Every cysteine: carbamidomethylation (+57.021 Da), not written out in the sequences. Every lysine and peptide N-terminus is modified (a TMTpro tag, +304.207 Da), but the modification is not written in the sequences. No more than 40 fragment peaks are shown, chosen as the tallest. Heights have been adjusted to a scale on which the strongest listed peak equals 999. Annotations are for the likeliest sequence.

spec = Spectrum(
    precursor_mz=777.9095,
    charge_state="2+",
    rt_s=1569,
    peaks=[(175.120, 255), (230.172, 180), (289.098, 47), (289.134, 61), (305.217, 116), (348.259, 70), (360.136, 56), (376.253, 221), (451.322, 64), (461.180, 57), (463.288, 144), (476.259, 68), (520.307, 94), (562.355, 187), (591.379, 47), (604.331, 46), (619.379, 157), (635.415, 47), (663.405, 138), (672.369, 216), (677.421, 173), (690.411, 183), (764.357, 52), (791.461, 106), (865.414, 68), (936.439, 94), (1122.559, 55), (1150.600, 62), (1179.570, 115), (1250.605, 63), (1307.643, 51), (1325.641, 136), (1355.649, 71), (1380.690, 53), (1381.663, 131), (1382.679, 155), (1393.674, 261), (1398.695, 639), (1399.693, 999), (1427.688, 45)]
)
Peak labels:
175.120: y1 +R
476.259: y4 +AVM
604.331: y5 +Q
764.357: y6 +C
865.414: y7 +T
936.439: y8 +A
1122.559: y10 +SV
1179.570: y11 +G
376.253: b1 +A
520.307: b3 +GS
619.379: b4 +V
690.411: b5 +A
791.461: b6 +T
1150.600: b9 +CQA
1380.690: b11 +VM
289.134: y2-NH3
348.259: a1
591.379: a4
360.136: internal-CQA
461.180: internal-ATCQ
305.217: tag ion
Possible identities:
1. AGSVATCQAVMR | confident, 99%
Modifications: only the fixed ones
Elemental formula: C57[13C]7H112N18[15N]2O20S2
Calculated monoisotopic mass: 1553.7979 Da
Precursor mass error: +4.2 ppm
Backbone bonds with an ion: 10 of 11
Taxon: Mus musculus
Order taken from the database: V10-M11

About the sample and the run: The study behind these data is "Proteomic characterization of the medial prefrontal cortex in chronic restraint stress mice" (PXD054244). Sample origin: Mus musculus. Experimental condition: material: medial prefrontal cortex. enzyme=trypsin. The mass spectrometer was Orbitrap Fusion Lumos.